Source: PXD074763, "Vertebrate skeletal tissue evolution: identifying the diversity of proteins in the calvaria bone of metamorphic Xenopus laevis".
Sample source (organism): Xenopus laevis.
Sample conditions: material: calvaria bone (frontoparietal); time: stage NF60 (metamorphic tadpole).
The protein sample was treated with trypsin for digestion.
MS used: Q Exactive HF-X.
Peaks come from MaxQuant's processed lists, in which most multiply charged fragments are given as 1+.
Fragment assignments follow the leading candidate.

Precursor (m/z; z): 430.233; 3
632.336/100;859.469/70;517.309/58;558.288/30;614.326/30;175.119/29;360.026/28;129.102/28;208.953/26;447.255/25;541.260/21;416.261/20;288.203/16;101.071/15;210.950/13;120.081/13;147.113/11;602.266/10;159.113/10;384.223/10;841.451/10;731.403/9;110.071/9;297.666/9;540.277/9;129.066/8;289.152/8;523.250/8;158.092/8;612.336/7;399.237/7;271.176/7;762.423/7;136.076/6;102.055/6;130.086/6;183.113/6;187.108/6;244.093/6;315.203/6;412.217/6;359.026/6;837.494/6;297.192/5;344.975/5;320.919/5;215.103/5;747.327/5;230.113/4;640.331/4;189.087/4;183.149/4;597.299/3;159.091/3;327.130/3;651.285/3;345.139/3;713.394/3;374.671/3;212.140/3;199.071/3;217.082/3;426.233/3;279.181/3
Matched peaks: 175.119 is y1 +R, 288.203 is y2 +I, 416.261 is y3 +Q, 517.309 is y4 +T, 632.336 is y5 +D, 731.403 is y6 +V, 859.469 is y7 +Q, 315.203 is b3 +KSV, 558.288 is b5 +DQ, 158.092 is y1-NH3, 271.176 is y2-NH3, 399.237 is y3-NH3, 614.326 is y5-H2O, 713.394 is y6-H2O, 841.451 is y7-H2O, 297.192 is b3-H2O, 412.217 is b4-H2O, 540.277 is b5-H2O, 541.260 is b5-NH3, 640.331 is b6-NH3, 159.113 is internal-SV-CO, 187.108 is internal-SV, 189.087 is internal-DT-CO, 199.071 is internal-DT-H2O, 215.103 is internal-VD, 217.082 is internal-DT, 230.113 is internal-TQ, 244.093 is internal-DQ, 327.130 is internal-DTQ-H2O, 345.139 is internal-DTQ, 101.071 is Imm-Q
ID: KSVDQVDTQIR
Conf.: 99%
Mods: none | Calculated monoisotopic mass: 1287.6783 Da | Intensity explained: 63% | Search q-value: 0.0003 | Precursor neutral mass: 1287.677 Da